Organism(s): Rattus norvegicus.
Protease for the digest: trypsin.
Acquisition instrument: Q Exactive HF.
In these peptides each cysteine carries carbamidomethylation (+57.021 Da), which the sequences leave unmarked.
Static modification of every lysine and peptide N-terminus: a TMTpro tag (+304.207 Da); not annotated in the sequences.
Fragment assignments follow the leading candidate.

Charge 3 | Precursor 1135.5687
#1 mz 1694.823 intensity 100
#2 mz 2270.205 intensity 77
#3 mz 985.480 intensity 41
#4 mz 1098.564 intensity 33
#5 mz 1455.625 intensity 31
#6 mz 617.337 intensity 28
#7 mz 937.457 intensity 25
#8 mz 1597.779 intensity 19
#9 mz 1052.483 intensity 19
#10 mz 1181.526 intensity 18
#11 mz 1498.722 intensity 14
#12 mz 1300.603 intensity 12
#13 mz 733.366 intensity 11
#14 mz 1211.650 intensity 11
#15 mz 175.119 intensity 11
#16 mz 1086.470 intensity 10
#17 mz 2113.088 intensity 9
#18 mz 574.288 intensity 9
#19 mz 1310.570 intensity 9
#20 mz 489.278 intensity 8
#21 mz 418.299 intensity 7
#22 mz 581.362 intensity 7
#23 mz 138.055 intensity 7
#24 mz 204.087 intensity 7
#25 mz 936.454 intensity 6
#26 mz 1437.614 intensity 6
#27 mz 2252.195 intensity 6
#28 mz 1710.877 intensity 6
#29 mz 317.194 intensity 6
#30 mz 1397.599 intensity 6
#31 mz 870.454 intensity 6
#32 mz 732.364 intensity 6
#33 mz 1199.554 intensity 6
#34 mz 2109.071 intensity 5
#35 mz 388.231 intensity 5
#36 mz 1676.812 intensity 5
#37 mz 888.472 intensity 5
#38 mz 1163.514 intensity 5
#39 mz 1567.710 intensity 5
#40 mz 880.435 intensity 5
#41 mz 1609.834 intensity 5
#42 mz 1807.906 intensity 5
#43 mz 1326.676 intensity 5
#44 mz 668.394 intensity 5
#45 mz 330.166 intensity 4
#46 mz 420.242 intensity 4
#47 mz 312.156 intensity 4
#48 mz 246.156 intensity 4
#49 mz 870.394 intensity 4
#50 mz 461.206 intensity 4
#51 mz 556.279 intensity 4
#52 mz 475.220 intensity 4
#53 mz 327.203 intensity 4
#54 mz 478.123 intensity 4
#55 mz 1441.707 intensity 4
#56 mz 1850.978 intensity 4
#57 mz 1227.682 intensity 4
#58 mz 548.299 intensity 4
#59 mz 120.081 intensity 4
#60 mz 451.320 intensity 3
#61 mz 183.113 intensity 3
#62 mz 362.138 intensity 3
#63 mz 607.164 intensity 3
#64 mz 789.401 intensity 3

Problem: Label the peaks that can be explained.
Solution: 175.119 -> y1 +R | 870.394 -> y7 | 1086.470 -> y9 +SE | 1199.554 -> y10 +L | 1300.603 -> y11 +T | 1694.823 -> y15 | 418.299 -> b1 +I | 581.362 -> b2 +Y | 668.394 -> b3 +S | 870.454 -> b5 +SD | 985.480 -> b6 +D | 1098.564 -> b7 +I | 1211.650 -> b8 +L | 1326.676 -> b9 +D | 1441.707 -> b10 +D | 1498.722 -> b11 +G | 1597.779 -> b12 +V | 1710.877 -> b13 +L | 1676.812 -> y15-H2O | 312.156 -> internal LSE-H2O | 330.166 -> internal LSE

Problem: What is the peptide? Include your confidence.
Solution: IYSSDDILDDGVLPPTVTLSETSYQSER
Probability correct: 0.99

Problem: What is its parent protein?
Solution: LIM domain 7 (Lmo7, A0ABK0LP56), residues 749 to 776 (shared; other genes: 2).

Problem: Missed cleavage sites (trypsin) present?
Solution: There are none.